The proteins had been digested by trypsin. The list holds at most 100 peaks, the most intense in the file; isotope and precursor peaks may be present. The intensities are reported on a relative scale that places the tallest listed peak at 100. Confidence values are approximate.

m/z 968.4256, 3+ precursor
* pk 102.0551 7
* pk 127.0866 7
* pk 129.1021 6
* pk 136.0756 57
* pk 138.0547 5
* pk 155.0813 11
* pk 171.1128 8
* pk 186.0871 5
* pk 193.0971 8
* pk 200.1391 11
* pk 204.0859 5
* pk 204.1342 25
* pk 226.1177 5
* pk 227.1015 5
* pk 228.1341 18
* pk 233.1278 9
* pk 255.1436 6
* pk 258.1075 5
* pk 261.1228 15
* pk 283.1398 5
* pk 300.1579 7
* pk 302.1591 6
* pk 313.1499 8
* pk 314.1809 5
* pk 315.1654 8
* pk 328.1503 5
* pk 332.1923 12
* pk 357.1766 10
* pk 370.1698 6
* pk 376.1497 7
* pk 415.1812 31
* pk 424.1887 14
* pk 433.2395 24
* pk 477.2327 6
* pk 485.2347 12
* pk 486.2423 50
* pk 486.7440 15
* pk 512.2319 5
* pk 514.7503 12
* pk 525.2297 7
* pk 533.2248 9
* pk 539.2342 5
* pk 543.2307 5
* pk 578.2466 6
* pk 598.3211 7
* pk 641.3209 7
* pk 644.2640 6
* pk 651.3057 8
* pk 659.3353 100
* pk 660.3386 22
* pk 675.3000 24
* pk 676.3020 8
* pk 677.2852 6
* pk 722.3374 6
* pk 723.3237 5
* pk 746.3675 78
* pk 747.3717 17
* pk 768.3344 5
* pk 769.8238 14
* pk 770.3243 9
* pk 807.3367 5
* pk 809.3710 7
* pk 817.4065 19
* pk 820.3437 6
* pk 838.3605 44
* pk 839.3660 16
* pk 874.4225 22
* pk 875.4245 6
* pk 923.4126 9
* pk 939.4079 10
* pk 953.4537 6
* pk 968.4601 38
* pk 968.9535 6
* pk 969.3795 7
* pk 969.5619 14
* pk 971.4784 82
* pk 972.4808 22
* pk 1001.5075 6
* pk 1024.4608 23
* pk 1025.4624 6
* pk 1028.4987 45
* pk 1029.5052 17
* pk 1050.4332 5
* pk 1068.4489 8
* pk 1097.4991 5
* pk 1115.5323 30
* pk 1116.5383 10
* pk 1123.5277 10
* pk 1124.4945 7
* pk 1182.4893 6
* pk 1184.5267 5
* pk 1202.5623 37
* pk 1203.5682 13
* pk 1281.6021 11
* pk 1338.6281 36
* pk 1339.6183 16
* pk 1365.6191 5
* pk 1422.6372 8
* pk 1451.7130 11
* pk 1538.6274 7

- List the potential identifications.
  LGEDPYYTENGGGQGYSSGPGASPETQGK (prob. 0.99)

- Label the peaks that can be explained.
  102.0551 immonium E, 127.0866 GP-CO internal, 129.1021 y1-H2O, 136.0756 immonium Y, 155.0813 GP internal, 171.1128 b2, 186.0871 GQ internal, 204.1342 y2, 226.1177 PGA internal, 227.1015 PE internal, 233.1278 PY-CO internal, 261.1228 PY internal, 283.1398 GPGA internal, 300.1579 b3, 313.1499 PGAS internal, 314.1809 y3-H2O, 315.1654 y3-NH3, 328.1503 PET internal, 332.1923 y3, 376.1497 DPY internal, 415.1812 b4, 424.1887 PYY internal, 433.2395 y4, 477.2327 y10-H2O++, 486.2423 y10++, 486.7440 y10++ 13C, 512.2319 b5, 514.7503 y11++, 525.2297 PYYT internal, 641.3209 y6-H2O, 659.3353 y6, 660.3386 y6 13C, 675.3000 b6, 676.3020 b6 13C, 746.3675 y7, 747.3717 y7 13C, 817.4065 y8, 820.3437 b7-H2O, 838.3605 b7, 839.3660 b7 13C, 874.4225 y9, 875.4245 y9 13C, 939.4079 b8, 971.4784 y10, 972.4808 y10 13C, 1028.4987 y11, 1029.5052 y11 13C, 1050.4332 b9-H2O, 1068.4489 b9, 1115.5323 y12, 1116.5383 y12 13C, 1182.4893 b10, 1202.5623 y13, 1203.5682 y13 13C, 1365.6191 y14, 1422.6372 y15, 1538.6274 b15